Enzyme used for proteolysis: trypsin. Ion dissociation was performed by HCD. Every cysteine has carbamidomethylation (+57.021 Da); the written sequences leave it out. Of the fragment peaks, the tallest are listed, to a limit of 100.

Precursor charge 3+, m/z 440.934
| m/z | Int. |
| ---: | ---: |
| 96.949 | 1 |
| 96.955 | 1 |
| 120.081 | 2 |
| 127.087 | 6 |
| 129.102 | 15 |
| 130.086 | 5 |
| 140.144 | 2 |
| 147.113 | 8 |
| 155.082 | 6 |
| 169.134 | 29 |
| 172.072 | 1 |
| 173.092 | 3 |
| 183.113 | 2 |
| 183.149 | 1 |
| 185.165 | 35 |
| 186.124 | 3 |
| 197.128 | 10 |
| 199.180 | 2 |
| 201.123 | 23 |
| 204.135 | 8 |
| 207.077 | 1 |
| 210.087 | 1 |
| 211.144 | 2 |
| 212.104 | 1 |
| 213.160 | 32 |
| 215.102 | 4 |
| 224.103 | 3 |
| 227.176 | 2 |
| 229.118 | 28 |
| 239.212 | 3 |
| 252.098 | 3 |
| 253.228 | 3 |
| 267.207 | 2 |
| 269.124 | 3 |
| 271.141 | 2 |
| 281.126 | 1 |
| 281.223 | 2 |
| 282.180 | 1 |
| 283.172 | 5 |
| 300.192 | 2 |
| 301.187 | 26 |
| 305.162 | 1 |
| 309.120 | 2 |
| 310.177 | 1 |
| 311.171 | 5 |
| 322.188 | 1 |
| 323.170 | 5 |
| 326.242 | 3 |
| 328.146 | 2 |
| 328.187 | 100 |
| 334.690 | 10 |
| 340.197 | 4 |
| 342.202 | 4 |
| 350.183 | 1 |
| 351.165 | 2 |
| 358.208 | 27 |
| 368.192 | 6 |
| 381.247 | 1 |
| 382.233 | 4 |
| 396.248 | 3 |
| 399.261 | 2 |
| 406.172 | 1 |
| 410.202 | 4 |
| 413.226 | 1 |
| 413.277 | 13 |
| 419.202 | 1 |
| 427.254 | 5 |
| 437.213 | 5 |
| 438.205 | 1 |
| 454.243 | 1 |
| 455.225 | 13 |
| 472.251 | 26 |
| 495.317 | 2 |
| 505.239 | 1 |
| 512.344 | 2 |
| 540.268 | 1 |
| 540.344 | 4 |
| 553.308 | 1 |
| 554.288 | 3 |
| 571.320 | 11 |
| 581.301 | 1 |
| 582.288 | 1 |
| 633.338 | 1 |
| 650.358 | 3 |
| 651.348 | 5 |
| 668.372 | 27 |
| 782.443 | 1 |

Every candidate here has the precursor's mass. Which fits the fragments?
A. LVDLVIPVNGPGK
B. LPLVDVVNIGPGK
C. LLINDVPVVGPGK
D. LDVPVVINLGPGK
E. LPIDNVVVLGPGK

LVDLVIPVNGPGK, listed as A. Matched b and y fragment ions: 11 for A, 5 for B, 5 for C, 6 for D and 6 for E.

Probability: 0.98
Identified fragments: internal GP-CO (127.087), y1-H2O (129.102), y1-NH3 (130.086), y1 (147.113), internal GP (155.082), internal PV-CO (169.134), internal NG (172.072), internal IP-CO (183.149), a2 (185.165), y2-H2O (186.124), internal PV (197.128), internal DL-CO (201.123), y2 (204.135), internal IP (211.144), internal GPG (212.104), b2 (213.160), internal VD (215.102), internal DL (229.118), internal NGP (269.124), internal VNG (271.141), a3 (300.192), y3 (301.187), b3-H2O (310.177), internal PVN (311.171), internal LVI (326.242), b3 (328.187), y7 2+ (334.690), y4-H2O (340.197), y4 (358.208), internal PVNG (368.192), internal VDLV (427.254), y5-NH3 (455.225), y5 (472.251), a5 (512.344), b5 (540.344), y6-NH3 (554.288), y6 (571.320), y7-NH3 (651.348), y7 (668.372)